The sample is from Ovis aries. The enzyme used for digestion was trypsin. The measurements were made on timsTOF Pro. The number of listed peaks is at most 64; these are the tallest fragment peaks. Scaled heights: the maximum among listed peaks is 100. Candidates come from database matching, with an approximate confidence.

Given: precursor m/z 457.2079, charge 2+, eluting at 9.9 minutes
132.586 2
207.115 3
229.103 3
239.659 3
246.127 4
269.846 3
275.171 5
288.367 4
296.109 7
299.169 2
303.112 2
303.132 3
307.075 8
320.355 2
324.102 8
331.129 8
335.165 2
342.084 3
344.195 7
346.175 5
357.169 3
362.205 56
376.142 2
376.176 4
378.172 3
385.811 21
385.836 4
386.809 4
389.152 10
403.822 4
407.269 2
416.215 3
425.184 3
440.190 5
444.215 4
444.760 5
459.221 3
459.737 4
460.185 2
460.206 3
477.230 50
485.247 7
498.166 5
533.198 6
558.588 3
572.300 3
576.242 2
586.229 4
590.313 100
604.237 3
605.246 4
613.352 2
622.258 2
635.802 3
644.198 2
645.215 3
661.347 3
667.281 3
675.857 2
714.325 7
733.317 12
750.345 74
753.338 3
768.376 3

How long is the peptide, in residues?
Its length is 8 residues.

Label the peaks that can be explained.
y3 at 275.17, y4 at 362.21, y5 at 477.23, y6 at 590.31, y7 at 750.35, b2 at 324.10, y4-H2O at 344.20, y5-H2O at 459.22, y5-NH3 at 460.21, y6-H2O at 572.30, y7-NH3 at 733.32, a2 at 296.11, int. C[+57.0215]LD at 389.15

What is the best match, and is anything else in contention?
1. YC[+57.0215]LDSGAK: secure, 99%

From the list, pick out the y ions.
y3, y4, y5, y6 and y7.

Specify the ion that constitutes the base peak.
What appears at m/z 590.313 is y6, namely the last 6 residues (LDSGAK), charge 1+.

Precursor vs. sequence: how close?
The theoretical value, m/z 457.2078, yields a relative error of +0.1 ppm.